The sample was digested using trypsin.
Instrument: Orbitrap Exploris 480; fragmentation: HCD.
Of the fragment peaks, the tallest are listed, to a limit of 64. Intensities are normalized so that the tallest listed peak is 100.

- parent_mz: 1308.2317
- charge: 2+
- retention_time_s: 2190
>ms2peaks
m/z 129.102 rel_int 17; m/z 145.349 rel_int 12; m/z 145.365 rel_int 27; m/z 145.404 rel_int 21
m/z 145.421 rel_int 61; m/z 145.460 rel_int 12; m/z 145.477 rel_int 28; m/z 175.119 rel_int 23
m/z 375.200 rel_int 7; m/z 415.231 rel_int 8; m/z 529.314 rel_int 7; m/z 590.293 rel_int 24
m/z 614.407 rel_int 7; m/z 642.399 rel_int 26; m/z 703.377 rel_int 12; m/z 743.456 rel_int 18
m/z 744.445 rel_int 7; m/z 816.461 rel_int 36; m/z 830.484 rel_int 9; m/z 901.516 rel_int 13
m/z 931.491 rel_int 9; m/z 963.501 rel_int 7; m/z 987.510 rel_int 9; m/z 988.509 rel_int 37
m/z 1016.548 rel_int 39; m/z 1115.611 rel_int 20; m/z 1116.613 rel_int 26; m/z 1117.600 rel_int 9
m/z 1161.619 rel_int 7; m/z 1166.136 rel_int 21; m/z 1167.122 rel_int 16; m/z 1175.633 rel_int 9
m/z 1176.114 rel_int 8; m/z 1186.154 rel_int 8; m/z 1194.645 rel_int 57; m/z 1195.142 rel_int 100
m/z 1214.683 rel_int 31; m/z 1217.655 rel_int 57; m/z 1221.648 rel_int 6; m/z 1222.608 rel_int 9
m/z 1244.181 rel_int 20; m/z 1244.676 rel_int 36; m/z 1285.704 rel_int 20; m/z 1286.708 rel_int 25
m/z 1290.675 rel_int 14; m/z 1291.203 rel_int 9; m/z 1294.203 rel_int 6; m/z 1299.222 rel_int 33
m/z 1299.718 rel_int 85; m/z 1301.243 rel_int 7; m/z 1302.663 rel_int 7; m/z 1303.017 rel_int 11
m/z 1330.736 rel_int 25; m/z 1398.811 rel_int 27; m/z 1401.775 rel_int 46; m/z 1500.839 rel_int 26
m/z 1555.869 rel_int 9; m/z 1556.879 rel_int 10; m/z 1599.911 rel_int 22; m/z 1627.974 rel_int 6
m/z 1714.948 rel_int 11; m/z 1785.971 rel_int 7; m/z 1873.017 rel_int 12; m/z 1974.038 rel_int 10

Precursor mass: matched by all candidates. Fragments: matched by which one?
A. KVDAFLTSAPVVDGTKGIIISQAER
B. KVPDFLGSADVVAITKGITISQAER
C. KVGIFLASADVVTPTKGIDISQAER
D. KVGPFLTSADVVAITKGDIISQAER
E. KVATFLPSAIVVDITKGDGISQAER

D, sequence KVGPFLTSADVVAITKGDIISQAER.

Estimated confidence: confident, 99%
Annotated peaks:
175.119  y1
375.200  y3
529.314  b5
590.293  y5
614.407  a6
642.399  b6
703.377  y6
743.456  b7
816.461  y7
830.484  b8
901.516  b9
931.491  y8
988.509  y9
1016.548  b10
1115.611  b11
1116.613  y10
1117.600  y21++
1166.136  y22++
1194.645  y23++
1195.142  y23++ isotope
1214.683  b12
1217.655  y11
1244.181  y24++
1244.676  y24++ isotope
1285.704  b13
1286.708  b13 isotope
1299.222  parent-H2O++
1299.718  parent-NH3++
1330.736  y12
1398.811  b14
1401.775  y13
1500.839  y14
1599.911  y15
1714.948  y16
1785.971  y17
1873.017  y18
1974.038  y19